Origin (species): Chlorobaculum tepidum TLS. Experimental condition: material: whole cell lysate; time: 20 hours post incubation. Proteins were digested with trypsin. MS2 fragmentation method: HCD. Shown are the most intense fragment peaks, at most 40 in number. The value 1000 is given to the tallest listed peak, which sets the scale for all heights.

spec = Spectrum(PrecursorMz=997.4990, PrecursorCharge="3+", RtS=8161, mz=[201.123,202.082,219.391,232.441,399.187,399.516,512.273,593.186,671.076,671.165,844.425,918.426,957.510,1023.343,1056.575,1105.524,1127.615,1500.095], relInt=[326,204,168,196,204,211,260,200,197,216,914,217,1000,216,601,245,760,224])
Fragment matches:
844.43	y7
957.51	y8 +I
1056.58	y9 +V
1127.62	y10 +A
201.12	b2 +SI
399.19	b4-H2O
512.27	b5-H2O
202.08	internal SN
Call: SITDLYQQQAEASNSNLAVINAENQLR - 60%